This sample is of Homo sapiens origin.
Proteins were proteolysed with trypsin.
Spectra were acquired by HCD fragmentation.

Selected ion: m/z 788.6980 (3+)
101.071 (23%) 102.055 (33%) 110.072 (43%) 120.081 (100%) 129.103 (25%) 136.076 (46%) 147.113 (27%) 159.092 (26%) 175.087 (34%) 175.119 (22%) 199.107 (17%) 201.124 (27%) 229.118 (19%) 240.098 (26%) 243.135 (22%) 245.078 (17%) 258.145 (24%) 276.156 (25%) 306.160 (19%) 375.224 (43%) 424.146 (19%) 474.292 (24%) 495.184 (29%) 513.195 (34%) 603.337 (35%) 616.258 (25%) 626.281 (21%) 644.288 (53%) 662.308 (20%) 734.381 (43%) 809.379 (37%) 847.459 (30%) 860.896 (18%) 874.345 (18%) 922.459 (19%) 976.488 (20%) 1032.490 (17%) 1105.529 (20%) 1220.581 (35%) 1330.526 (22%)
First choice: EQN[Deamidated]SALPTSSQDEELMEVVEK (95%)
PTMs: deamidation on N3 | Elemental formula: C97H158N24O42S | Calculated monoisotopic mass: 2363.0686 Da | Error: +1.5 ppm | Matched intensity: 59% | Bond coverage: 11 of 20 | Source protein: Serine/arginine repetitive matrix protein 2 (SRRM2, Q9UQ35) | Location: 1224-1244 | Taxon: Homo sapiens
Labelled peaks:
101.071 (23%)(Imm-Q) 102.055 (33%)(a1+) 110.072 (43%)(unassigned) 120.081 (100%)(unassigned) 129.103 (25%)(y1-H2O+) 136.076 (46%)(unassigned) 147.113 (27%)(y1+) 159.092 (26%)(unassigned) 175.087 (34%)(unassigned) 175.119 (22%)(unassigned) 199.107 (17%)(int(PT)) 201.124 (27%)(int(EV-CO)) 229.118 (19%)(int(EV)) 240.098 (26%)(b2-H2O+) 243.135 (22%)(int(EL)) 245.078 (17%)(int(DE)) 258.145 (24%)(y2-H2O+) 276.156 (25%)(y2+) 306.160 (19%)(unassigned) 375.224 (43%)(y3+) 424.146 (19%)(unassigned) 474.292 (24%)(y4+) 495.184 (29%)(unassigned) 513.195 (34%)(b5-H2O+) 603.337 (35%)(y5+) 616.258 (25%)(int(PTSSQD)) 626.281 (21%)(b6-H2O+) 644.288 (53%)(b6+) 662.308 (20%)(unassigned) 734.381 (43%)(y6+) 809.379 (37%)(unassigned) 847.459 (30%)(y7+) 860.896 (18%)(y15++) 874.345 (18%)(unassigned) 922.459 (19%)(unassigned) 976.488 (20%)(y8+) 1032.490 (17%)(unassigned) 1105.529 (20%)(y9+) 1220.581 (35%)(y10+) 1330.526 (22%)(unassigned)